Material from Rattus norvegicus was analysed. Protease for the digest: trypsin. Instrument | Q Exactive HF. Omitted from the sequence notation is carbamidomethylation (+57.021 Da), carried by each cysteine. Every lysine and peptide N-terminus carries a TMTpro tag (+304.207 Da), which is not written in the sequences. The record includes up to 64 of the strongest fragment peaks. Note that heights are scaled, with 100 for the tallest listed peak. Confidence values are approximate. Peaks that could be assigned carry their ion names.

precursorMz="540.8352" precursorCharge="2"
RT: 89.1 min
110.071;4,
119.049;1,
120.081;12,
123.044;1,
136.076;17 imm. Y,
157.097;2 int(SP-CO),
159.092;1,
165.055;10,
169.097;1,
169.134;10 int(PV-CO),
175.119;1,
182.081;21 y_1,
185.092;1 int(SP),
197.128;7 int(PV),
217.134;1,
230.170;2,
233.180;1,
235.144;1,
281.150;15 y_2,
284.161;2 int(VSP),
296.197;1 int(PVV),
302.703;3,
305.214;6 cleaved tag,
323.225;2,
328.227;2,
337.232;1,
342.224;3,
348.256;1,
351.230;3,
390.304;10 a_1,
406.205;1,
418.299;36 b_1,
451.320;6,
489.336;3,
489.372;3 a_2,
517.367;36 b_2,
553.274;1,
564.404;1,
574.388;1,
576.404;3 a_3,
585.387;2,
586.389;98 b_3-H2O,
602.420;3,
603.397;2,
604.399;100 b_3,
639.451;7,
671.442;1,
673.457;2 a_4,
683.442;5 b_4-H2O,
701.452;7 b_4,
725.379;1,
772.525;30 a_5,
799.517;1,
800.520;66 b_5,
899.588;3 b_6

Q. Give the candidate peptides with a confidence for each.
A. LVSPVVY
Estimated confidence: confident, 99%

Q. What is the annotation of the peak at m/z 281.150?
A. It is y_2 at m/z 281.150: the last 2 residues (VY), charge 1+.

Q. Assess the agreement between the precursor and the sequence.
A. Expected m/z 540.8348; deviation +0.7 ppm.

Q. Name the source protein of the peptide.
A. Neuropilin-1 (Nrp1, Q9QWJ9), residues 708 to 714.

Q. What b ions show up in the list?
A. b1, b2, b3, b4, b5 and b6.